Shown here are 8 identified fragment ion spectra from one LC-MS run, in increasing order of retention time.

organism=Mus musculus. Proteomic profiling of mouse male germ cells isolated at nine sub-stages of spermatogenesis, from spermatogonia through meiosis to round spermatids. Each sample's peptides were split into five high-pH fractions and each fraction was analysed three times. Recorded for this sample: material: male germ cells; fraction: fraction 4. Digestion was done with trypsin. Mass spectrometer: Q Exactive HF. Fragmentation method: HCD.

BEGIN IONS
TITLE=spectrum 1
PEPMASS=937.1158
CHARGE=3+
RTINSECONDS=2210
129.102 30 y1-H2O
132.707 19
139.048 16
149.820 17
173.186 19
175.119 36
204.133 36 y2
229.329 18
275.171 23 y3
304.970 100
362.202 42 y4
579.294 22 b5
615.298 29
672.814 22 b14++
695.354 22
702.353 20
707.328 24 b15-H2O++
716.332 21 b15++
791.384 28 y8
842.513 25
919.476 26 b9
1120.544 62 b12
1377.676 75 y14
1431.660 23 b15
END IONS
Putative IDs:
* STSFRPGSVGSGHSSPTSSTLSENVSAGK via the M+1 peak - 0.90
Precursor neutral mass: 2808.326 Da (M+1 peak)

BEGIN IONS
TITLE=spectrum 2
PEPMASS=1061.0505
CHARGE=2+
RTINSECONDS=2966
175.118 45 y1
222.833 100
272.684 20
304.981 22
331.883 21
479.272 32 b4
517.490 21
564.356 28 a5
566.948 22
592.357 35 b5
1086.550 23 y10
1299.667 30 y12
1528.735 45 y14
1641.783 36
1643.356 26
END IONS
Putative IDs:
* KNVHINDNVLHSAFEVGAR via the M+1 peak - 0.90
Precursor neutral mass: 2120.086 Da (M+1 peak)

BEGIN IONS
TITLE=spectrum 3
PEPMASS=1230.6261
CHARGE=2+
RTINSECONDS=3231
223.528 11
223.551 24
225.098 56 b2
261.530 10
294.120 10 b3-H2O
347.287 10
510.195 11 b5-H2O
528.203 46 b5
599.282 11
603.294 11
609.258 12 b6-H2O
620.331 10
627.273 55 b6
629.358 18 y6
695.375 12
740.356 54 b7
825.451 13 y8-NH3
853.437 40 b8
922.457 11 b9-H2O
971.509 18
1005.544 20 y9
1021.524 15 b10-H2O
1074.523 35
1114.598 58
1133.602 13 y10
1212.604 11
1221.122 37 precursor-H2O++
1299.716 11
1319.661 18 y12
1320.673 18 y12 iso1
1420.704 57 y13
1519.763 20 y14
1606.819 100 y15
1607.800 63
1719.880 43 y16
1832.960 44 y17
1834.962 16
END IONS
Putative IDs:
* HSSTDVLLSVTGEQYGRPISGQK via the M+1 peak - 0.99
Precursor neutral mass: 2459.238 Da (M+1 peak)

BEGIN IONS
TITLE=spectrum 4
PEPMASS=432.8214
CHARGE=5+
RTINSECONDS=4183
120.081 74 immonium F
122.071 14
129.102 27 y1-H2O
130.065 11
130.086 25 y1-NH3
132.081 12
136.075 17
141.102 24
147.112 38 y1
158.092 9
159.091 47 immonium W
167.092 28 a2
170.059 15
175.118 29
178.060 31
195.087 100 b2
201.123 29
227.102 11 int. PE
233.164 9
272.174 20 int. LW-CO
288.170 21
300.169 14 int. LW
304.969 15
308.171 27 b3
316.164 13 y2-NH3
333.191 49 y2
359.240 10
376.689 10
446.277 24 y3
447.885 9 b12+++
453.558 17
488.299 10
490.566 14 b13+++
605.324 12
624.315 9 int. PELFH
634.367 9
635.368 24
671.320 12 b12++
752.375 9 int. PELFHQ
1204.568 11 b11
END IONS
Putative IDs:
* GHLESGHPELFHQLMLWK via the M+1 peak - 0.90
Precursor neutral mass: 2159.071 Da (M+1 peak)

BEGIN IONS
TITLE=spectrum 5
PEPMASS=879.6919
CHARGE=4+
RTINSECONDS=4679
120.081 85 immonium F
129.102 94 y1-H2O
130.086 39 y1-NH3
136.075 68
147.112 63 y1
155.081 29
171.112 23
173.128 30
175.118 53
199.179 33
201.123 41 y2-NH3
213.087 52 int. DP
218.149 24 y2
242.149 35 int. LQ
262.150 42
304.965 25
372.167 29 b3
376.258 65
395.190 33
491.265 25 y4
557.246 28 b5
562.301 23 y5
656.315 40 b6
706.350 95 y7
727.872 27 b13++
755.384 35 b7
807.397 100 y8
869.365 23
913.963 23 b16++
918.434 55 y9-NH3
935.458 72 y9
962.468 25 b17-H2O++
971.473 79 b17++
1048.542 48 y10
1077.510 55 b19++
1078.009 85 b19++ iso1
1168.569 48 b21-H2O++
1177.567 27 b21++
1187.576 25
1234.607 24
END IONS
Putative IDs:
* FSHGQVVSVDELRPFQDPDLSLLQTGSAC[Carbamidomethyl]LAK via the M+1 peak - 0.99
Precursor neutral mass: 3514.738 Da (M+1 peak)

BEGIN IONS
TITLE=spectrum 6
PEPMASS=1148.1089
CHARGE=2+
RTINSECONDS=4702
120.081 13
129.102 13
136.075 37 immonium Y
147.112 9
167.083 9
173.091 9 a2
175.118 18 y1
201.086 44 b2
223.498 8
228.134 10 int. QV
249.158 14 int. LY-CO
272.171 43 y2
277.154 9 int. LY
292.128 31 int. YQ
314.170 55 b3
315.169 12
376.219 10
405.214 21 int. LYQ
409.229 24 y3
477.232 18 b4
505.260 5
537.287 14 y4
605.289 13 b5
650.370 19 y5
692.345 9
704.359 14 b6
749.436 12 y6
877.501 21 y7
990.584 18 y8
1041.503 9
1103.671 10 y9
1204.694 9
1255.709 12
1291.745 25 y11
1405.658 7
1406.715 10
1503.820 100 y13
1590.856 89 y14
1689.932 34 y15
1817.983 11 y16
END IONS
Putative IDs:
* AELYQVSPDSTLLQVLQHPR via the M+1 peak - 0.99
Precursor neutral mass: 2294.203 Da (M+1 peak)

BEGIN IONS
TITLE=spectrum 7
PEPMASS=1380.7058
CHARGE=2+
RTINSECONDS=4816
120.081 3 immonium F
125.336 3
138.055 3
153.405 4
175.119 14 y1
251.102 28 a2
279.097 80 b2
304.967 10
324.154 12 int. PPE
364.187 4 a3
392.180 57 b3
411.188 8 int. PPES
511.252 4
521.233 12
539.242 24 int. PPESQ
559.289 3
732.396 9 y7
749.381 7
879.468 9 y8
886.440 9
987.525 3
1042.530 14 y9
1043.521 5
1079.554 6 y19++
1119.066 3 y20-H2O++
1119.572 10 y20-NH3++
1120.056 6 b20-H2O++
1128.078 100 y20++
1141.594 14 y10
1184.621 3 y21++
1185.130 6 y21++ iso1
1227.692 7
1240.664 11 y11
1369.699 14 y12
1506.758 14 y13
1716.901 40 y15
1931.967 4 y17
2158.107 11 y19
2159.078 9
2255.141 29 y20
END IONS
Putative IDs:
* DYLLPPESQPLHEVVYFSAANTLR via the M+1 peak - 0.99
Precursor neutral mass: 2759.397 Da (M+1 peak)

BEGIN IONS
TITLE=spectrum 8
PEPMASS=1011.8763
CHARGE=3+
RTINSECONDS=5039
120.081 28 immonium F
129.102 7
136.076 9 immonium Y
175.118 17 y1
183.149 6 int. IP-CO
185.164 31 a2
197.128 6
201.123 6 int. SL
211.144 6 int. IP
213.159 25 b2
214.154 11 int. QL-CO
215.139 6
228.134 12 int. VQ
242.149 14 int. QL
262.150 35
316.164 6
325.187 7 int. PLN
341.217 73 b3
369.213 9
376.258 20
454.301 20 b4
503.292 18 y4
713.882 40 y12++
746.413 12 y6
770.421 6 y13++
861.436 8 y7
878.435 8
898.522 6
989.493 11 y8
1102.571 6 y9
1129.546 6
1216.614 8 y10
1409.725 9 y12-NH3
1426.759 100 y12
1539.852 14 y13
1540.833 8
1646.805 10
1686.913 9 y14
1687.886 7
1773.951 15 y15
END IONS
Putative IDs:
* LVQLVEDYSLVSFIPLNIQDKDSIQR via the M+1 peak - 0.99
Precursor neutral mass: 3032.607 Da (M+1 peak)